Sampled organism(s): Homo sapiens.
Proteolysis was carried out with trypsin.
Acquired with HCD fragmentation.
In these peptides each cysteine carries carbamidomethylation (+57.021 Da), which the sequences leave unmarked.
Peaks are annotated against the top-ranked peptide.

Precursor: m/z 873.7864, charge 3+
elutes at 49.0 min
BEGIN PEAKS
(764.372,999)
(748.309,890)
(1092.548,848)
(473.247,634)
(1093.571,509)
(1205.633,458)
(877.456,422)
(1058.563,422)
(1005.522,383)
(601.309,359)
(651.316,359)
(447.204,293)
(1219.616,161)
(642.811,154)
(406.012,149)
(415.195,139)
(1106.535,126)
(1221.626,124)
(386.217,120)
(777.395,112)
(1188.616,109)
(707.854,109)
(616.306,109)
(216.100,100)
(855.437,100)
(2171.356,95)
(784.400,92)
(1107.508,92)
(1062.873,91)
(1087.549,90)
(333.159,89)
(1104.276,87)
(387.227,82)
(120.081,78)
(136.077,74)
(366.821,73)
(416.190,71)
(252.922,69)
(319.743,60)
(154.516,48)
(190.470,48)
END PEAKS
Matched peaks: {"immonium F": 120.081, "immonium Y": 136.077, "int. SQ": 216.100, "b3": 333.159, "y3": 386.217, "int. TNQA": 415.195, "b4": 447.204, "y4": 473.247, "y5": 601.309, "b12-NH3++": 642.811, "b12++": 651.316, "b13++": 707.854, "y6": 764.372, "y7": 877.456, "y8": 1005.522, "y9": 1092.548, "y10-NH3": 1188.616, "y10": 1205.633}
Suggested sequence: FANNPSQKTNQAILSQLYQSPNR - confident
Modifications: none
Chemical formula: C113H179N35O37
Protein match: ELAV-like protein 2 (ELAVL2, Q12926)
Species: Homo sapiens
Stretches of unproven order: F1-N3, P5-A12, P21-R23